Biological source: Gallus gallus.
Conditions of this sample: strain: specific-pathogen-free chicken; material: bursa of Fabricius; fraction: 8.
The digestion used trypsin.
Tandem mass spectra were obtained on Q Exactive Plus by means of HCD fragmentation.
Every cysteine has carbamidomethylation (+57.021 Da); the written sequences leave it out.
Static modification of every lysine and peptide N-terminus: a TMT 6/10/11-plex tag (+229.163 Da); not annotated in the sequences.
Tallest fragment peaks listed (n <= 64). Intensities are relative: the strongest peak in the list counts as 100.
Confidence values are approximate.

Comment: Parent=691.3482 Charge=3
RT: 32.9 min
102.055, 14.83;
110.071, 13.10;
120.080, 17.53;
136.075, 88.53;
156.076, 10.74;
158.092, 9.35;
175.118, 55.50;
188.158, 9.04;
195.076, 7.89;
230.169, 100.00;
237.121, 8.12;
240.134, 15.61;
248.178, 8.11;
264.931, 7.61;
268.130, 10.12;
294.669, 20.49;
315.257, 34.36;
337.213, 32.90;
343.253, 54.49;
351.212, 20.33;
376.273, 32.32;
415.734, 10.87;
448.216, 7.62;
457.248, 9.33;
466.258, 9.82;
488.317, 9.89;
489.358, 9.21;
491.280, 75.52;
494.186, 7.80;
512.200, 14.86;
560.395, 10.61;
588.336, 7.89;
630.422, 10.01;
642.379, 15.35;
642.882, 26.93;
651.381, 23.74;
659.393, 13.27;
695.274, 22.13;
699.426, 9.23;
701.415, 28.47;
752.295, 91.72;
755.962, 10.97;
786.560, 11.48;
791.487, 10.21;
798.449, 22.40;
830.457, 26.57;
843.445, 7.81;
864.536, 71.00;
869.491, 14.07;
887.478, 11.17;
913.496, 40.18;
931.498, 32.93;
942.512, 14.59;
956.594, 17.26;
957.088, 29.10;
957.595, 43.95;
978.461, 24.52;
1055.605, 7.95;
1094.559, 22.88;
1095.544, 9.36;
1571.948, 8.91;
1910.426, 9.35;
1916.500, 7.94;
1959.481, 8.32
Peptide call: FNPIETYLLGSCASDR [almost certain]
Modified residues: only the fixed ones
Precursor mass error: -0.9 ppm
Explained intensity: 46%
From protein: DDB1- and CUL4-associated factor 13 (DCAF13, Q5ZLK1)
Location: 204-219
Observed mass: 2071.023 Da
Residues whose order the peaks leave open: F1-N2, S11-C12, A13-D15
What each peak is: 175.118 (y1), 448.216 (y4), 695.274 (y6), 752.295 (y7), 978.461 (y9), 491.280 (b2), 588.336 (b3), 701.415 (b4), 830.457 (b5), 931.498 (b6), 1094.559 (b7), 158.092 (y1-NH3), 913.496 (b6-H2O), 102.055 (imm E), 120.080 (imm F), 136.075 (imm Y), 230.169 (intact tag)